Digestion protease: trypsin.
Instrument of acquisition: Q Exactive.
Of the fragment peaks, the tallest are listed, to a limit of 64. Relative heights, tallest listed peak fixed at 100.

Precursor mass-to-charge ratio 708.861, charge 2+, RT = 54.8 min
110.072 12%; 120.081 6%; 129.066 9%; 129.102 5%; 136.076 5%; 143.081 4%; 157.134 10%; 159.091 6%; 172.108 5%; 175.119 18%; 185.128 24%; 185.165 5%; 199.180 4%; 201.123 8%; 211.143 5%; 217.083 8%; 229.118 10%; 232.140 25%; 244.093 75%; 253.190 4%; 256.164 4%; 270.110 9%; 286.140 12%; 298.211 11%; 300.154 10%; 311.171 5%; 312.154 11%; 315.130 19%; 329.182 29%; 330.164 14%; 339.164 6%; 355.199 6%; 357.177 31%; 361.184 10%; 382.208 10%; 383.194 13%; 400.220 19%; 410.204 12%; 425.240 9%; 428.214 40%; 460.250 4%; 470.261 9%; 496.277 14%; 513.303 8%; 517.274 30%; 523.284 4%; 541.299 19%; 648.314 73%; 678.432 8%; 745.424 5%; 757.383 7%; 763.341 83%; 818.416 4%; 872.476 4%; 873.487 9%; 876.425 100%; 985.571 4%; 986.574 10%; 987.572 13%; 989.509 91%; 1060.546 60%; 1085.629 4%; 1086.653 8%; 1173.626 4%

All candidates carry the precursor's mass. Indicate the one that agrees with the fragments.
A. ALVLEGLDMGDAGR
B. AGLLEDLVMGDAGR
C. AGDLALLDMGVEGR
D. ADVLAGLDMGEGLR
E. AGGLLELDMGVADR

Result: C, AGDLALLDMGVEGR. Matched fragment ions of the b and y series: 3 for A, 4 for B, 16 for C, 3 for D and 9 for E.

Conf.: 0.99
Annotation: b2 at 129.07, int. LA-CO at 157.13, y1 at 175.12, int. LA at 185.13, int. DL-CO at 201.12, int. DL at 229.12, y2 at 232.14, b3 at 244.09, int. GDL at 286.14, int. LAL at 298.21, int. DLA at 300.15, a4 at 329.18, b4-H2O at 339.16, b4 at 357.18, y3 at 361.18, a5 at 400.22, b5-H2O at 410.20, b5 at 428.21, y4 at 460.25, a6 at 513.30, y5 at 517.27, b6-H2O at 523.28, b6 at 541.30, y6 at 648.31, y7 at 763.34, y8 at 876.43, y9 at 989.51, y10 at 1060.55, y11 at 1173.63